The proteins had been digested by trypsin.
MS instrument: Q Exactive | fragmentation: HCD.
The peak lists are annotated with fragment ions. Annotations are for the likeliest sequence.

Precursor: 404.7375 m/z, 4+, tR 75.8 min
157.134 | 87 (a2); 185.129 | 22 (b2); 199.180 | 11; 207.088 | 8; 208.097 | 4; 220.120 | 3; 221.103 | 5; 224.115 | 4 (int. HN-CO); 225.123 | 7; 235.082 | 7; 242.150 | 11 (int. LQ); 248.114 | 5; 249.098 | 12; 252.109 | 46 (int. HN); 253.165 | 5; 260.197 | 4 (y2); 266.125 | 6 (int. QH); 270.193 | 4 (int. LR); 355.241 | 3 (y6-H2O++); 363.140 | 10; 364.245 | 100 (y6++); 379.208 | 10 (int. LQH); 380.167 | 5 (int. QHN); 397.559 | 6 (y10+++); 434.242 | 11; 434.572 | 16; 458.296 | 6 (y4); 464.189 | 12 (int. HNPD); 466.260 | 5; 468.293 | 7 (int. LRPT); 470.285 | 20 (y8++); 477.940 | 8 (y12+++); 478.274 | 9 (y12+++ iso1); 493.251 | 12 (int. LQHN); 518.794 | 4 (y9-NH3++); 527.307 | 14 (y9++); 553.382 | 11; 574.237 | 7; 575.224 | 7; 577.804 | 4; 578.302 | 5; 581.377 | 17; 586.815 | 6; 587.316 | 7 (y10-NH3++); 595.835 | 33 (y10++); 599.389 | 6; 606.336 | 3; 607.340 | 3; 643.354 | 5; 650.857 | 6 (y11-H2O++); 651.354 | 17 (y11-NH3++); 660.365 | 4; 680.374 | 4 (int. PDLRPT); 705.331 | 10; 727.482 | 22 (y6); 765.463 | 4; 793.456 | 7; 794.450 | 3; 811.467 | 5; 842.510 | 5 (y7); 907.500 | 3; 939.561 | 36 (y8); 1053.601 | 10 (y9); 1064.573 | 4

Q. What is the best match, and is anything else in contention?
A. ALLQHNPDLRPTLK
Est. probability: 0.99
Alternatives: none close

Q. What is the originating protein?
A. Small ribosomal subunit protein uS9 (rpsI, O67723), residues 103 to 116.

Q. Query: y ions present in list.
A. y2, y4, y6, y7, y8, y9, y10 and y12.